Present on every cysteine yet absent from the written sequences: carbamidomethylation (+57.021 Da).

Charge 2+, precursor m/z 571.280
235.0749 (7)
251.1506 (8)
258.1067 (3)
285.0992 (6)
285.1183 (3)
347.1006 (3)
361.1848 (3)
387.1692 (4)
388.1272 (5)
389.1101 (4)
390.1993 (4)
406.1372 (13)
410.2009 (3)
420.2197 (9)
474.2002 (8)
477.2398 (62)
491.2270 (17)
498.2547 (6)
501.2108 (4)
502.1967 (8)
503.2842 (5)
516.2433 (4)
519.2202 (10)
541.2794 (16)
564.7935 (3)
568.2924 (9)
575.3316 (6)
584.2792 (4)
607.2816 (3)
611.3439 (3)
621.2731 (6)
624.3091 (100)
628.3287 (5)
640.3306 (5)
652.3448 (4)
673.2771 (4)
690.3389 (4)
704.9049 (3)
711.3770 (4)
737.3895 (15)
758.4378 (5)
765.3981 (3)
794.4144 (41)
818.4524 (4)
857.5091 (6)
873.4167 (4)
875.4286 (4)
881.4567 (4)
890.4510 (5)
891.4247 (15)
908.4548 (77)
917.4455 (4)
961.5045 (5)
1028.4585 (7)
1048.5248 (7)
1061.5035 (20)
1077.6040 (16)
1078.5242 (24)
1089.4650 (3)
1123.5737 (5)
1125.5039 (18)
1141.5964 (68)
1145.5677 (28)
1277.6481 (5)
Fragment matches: 1028.4585: y8, 251.1506: b2, 628.3287: b5, 765.3981: b6, 875.4286: b7-H2O, 737.3895: a6
First choice: LHVFMHQET
Confidence: 90%
PTMs: none | Share of listed intensity explained: 5% | Bonds covered: 4 of 8 | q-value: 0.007 | Protein: WD repeat-containing protein 76 (Wdr76, A6PWY4) | Protein positions: 614-622 | Protein's organism: Mus musculus | Precursor neutral mass: 1140.545 Da | Residues whose order the peaks leave open: V3-M5, Q7-T9

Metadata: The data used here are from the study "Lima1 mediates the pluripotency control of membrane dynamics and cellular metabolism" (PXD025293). Taxonomy: Mus musculus. Protease for the digest: trypsin. Note that the instrument was timsTOF Pro. The peak lists were processed by MaxQuant, which moves fragments of known charge to their 1+ m/z.